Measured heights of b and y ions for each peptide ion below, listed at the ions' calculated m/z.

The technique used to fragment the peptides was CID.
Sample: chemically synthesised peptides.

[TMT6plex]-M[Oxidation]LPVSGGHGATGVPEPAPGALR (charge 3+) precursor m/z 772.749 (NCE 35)
<pre>
288.203:1 y2
359.240:2 y3
377.206:4 b1
416.262:2 y4
454.253:1 y9++
490.290:3 b2
512.776:5 b8++
513.314:8 y5
532.298:3 y11++
541.287:14 b9++
576.805:20 b10++
582.822:2 y12++
584.352:2 y6
587.342:4 b3
618.341:12 y13++
627.329:12 b11++
646.852:21 y14++
655.840:25 b12++
681.404:18 y7
686.411:8 b4
705.374:100 b13++
715.381:7 y15++
743.892:6 y16++
753.900:16 b14++
810.447:4 y8
815.918:2 y18++
818.422:13 b15++
830.464:4 b6
865.453:14 y19++
866.948:2 b16++
887.486:8 b7
902.467:6 b17++
907.500:100 y9
913.979:6 y20++
950.993:1 b18++
970.521:7 y21++
979.504:4 b19++
1006.568:5 y10
1015.022:2 b20++
1024.545:2 b8
1063.589:8 y11
1071.564:6 b21++
1081.566:7 b9
1164.637:7 y12
1235.674:3 y13
1292.696:3 y14
1409.741:2 b13
</pre>

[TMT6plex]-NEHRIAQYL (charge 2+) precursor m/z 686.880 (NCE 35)
<pre>
295.165:5 y2
344.213:18 b1
383.712:21 b4++
423.224:5 y3
440.254:15 b5++
473.256:68 b2
475.772:31 b6++
494.261:2 y4
515.277:4 y8++
539.801:100 b7++
607.345:75 y5
610.315:15 b3
621.333:81 b8++
763.446:12 y6
766.416:9 b4
879.500:3 b5
900.505:94 y7
950.537:10 b6
1029.548:13 y8
1078.595:7 b7
</pre>

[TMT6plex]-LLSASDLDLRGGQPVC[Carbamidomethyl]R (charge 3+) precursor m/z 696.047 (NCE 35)
<pre>
343.254:2 b1
456.338:2 b2
521.782:100 y9++
531.271:3 y4
543.370:1 b3
614.407:1 b4
635.838:14 y11++
657.385:3 b10++
773.372:6 y7
778.436:3 b13++
815.902:2 y15++
816.466:16 b6
872.444:5 y16++
876.496:4 b15++
929.473:3 y8
956.512:3 b16++
1044.578:26 b8
</pre>

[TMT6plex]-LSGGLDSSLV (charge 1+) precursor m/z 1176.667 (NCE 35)
<pre>
343.254:2 b1
430.286:5 b2
487.308:3 b3
544.329:6 b4
657.413:9 b5
772.440:100 b6
834.420:3 y9
859.472:15 b7
946.504:32 b8
1059.588:54 b9
</pre>

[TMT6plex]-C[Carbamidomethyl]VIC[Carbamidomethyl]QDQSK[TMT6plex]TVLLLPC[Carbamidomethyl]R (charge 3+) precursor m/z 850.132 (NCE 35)
<pre>
390.201:17 b1
432.202:25 y3
489.269:16 b2
545.286:17 y4
602.353:19 b3
658.370:15 y5
664.918:1 y9++
762.384:8 b4
771.455:20 y6
772.463:100 y11++
829.977:40 y12++
839.936:5 b10++
870.523:9 y7
889.471:2 b11++
890.443:32 b5
894.006:3 y13++
946.013:24 b12++
971.571:12 y8
974.021:10 y14++
1002.555:5 b13++
1005.469:64 b6
1030.563:25 y15++
1059.097:15 b14++
1080.098:20 y16++
1133.528:5 b7
1187.639:16 b16++
1220.560:2 b8
1328.828:2 y9
1415.861:2 y10
1543.919:9 y11
</pre>

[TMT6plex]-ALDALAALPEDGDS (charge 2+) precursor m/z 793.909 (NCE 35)
<pre>
600.355:1 b4
619.221:94 y6
713.440:7 b5
732.305:27 y7
784.477:5 b6
803.342:2 y8
855.514:35 b7
874.379:6 y9
968.598:100 b8
987.463:1 y10
1194.693:2 b10
</pre>

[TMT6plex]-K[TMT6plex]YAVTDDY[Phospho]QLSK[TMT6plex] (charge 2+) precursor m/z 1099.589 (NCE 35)
<pre>
376.276:14 y1
463.308:17 y2
576.392:9 y3
587.428:46 b1
589.271:1 y7++
626.353:3 b7++
704.450:5 y4
747.868:1 b8++
750.491:30 b2
811.897:5 b9++
821.529:38 b3
868.439:9 b10++
911.955:3 b11++
920.597:48 b4
947.480:71 y5
1021.645:52 b5
1062.507:76 y6
1136.672:100 b6
1177.534:16 y7
1251.698:85 b7
1278.582:41 y8
1377.650:17 y9
1448.687:22 y10
1494.728:4 b8
1611.750:26 y11
1622.787:6 b9
1735.871:9 b10
1822.903:4 b11
</pre>

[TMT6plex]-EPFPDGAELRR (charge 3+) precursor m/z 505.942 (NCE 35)
<pre>
175.119:6 y1
222.656:9 y3++
287.177:1 y4++
322.696:1 y5++
331.220:3 y2
351.206:100 y6++
359.213:10 b1
408.720:1 y7++
444.304:2 y3
456.266:3 b2
457.246:5 y8++
573.347:1 y4
579.307:18 y10++
603.334:17 b3
671.354:11 b10++
701.405:2 y6
815.414:43 b5
816.432:12 y7
872.435:1 b6
1072.515:2 b8
</pre>

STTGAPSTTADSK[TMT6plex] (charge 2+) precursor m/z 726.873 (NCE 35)
<pre>
347.156:1 b4
376.276:4 y1
418.193:13 b5
463.308:11 y2
469.753:1 y7++
515.246:2 b6
518.280:57 y8++
553.798:6 y9++
578.335:12 y3
582.309:7 y10++
602.278:1 b7
632.833:19 y11++
649.372:11 y4
683.357:4 y12++
703.326:4 b8
750.419:10 y5
804.373:3 b9
851.467:5 y6
875.411:3 b10
938.499:4 y7
990.437:6 b11
1035.552:100 y8
1077.469:3 b12
1106.589:2 y9
1163.611:3 y10
</pre>

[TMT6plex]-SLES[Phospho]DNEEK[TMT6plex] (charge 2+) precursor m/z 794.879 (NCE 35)
<pre>
317.202:8 b1
374.706:1 y4++
376.276:28 y1
430.286:9 b2
505.318:27 y2
515.718:3 y6++
559.329:37 b3
634.361:11 y3
636.782:2 y8++
726.327:3 b4
748.404:100 y4
841.354:37 b5
863.431:35 y5
955.397:4 b6
1030.429:13 y6
1084.440:12 b7
1213.482:14 b8
1272.556:5 y8
</pre>

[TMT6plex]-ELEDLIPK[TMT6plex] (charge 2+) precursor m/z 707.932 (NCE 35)
<pre>
359.213:11 b1
376.276:28 y1
472.297:12 b2
473.328:100 y2
528.829:1 y7++
586.413:7 y3
601.339:12 b3
716.366:46 b4
814.524:8 y5
829.450:30 b5
942.535:52 b6
943.566:26 y6
1039.587:5 b7
1056.650:9 y7
</pre>

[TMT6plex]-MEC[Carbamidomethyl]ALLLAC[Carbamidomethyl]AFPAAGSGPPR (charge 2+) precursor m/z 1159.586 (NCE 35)
<pre>
361.211:4 b1
369.224:2 y3
426.246:2 y4
490.253:16 b2
513.278:3 y5
570.299:8 y6
629.803:3 y13++
641.337:6 y7
650.284:19 b3
686.346:2 y14++
712.374:4 y8
721.321:38 b4
742.888:2 y15++
799.430:2 y16++
809.426:72 y9
834.405:89 b5
834.948:25 y17++
914.964:54 y18++
947.489:99 b6
956.495:37 y10
979.485:4 y19++
1027.532:35 y11
1060.573:81 b7
1131.610:71 b8
1187.563:59 y12
1258.600:97 y13
1291.641:100 b9
1362.678:23 b10
1371.684:69 y14
1484.768:47 y15
1509.747:34 b11
1597.852:16 y16
1606.799:2 b12
1668.889:10 y17
1677.836:3 b13
1748.874:4 b14
1805.895:1 b15
1828.920:13 y18
1892.927:1 b16
1949.948:1 b17
1957.962:7 y19
</pre>

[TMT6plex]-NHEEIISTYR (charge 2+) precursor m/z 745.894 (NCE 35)
<pre>
338.182:6 y2
344.213:66 b1
426.724:75 b5++
439.230:11 y3
481.272:38 b2
483.266:28 b6++
526.262:50 y4
526.782:9 b7++
574.291:23 y9++
577.306:14 b8++
610.315:83 b3
639.346:41 y5
658.838:12 b9++
739.357:45 b4
752.430:46 y6
852.441:75 b5
881.473:100 y7
965.525:85 b6
1010.515:60 y8
1052.557:14 b7
1147.574:87 y9
1153.605:5 b8
1316.668:21 b9
</pre>

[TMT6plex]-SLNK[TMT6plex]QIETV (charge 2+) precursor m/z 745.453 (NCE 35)
<pre>
317.202:4 b1
430.286:3 b2
451.297:6 b4++
515.326:40 b5++
544.329:4 b3
571.869:23 b6++
636.390:100 b7++
686.914:60 b8++
901.587:3 b4
946.577:4 y6
1029.646:2 b5
1060.620:6 y7
1142.730:2 b6
1173.704:3 y8
1271.772:1 b7
</pre>